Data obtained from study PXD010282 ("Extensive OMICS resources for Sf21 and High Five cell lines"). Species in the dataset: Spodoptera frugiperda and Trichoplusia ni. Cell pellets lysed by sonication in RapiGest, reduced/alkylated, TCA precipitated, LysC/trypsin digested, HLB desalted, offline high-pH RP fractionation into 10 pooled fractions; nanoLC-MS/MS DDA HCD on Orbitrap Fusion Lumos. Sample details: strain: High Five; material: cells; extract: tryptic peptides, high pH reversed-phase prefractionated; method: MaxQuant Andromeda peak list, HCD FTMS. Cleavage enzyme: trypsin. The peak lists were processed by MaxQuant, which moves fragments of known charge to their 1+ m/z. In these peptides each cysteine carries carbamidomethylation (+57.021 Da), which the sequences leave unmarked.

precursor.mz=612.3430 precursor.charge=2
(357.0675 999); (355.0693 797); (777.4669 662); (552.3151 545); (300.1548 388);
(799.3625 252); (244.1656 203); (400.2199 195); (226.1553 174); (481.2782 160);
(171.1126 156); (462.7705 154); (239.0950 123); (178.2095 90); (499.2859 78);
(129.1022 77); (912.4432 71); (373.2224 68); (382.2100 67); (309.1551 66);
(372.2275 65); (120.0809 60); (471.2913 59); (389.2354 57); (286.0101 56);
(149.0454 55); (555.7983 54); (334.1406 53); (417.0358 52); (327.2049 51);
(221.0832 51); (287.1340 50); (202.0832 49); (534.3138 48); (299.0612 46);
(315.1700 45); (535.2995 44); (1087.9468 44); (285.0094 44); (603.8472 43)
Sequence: IGEFPKPPNPK
Match confidence: 99%
Competing matches: none found
Modifications: none; Molecular formula: C58H90N14O15; Cleavages seen: 6 of 10; Source protein: NADH dehydrogenase [ubiquinone] 1 alpha subcomplex subunit 9, mitochondrial (LOC113508214, A0A7E5X3L0); Taxon: Trichoplusia ni; Neutral mass: 1222.671 Da
Peak assignments: imm(F) 120.0809; y1-H2O 129.1022; b2 171.1126; y2-H2O 226.1553; y2 244.1656; b3 300.1548; internal PPN 309.1551; internal GEF 334.1406; internal FPK 373.2224; y7 2+ 389.2354; y8 2+ 462.7705; y5 552.3151; y10 2+ 555.7983; y7 777.4669